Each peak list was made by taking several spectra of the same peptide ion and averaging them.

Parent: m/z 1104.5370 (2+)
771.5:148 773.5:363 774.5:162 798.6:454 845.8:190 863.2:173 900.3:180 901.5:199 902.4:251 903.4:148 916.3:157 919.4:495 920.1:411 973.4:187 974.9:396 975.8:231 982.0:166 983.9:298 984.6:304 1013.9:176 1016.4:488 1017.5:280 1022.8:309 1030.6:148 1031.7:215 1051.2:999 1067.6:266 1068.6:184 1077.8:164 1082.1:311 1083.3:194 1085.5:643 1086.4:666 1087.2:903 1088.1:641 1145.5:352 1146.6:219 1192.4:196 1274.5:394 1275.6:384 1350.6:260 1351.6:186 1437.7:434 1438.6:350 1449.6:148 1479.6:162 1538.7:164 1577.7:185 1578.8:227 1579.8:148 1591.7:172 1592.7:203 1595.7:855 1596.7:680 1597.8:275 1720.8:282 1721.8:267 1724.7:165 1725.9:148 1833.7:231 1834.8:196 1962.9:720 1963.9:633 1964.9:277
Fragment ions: [(1595.7, "y13"), (1962.9, "b16"), (1596.7, "y13 M+1"), (1963.9, "b16 M+1"), (919.4, "y15(2+)"), (1016.4, "y8"), (798.6, "y13(2+)"), (1437.7, "y11"), (1274.5, "y10"), (1275.6, "y10 M+1"), (773.5, "y6"), (1145.5, "y9"), (1438.6, "y11 M+1"), (983.9, "y16(2+)"), (1720.8, "b14"), (1017.5, "y8 M+1"), (1721.8, "b14 M+1"), (902.4, "y7"), (1833.7, "b15"), (1578.8, "y13-NH3"), (1146.6, "y9 M+1"), (1031.7, "b17(2+)"), (1592.7, "b13 M+1"), (1834.8, "b15 M+1"), (1192.4, "b10"), (1577.7, "y13-H2O"), (863.2, "y14(2+)"), (1591.7, "b13"), (982.0, "b16(2+)"), (1724.7, "y14"), (1538.7, "y12"), (774.5, "y6 M+1"), (916.3, "b8-H2O"), (903.4, "y7 M+1"), (771.5, "b7"), (1579.8, "y13-NH3 M+1")]
Candidates, best first:
1. LQELEGTYEENERELEVK	0.99
Molecular formula: C94H150N24O37
Theoretical neutral mass: 2207.0594 Da
Share of listed intensity explained: 55%
Bond coverage: 16 of 17
Protein match: Laminin subunit beta-2 (Lamb2, P15800)
Taxon: Rattus norvegicus
Order not shown by the fragments: L1-Q2

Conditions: This one is from Rattus norvegicus. The peptide ions were fragmented by CID. Expect fragment mass errors of up to 0.5 m/z.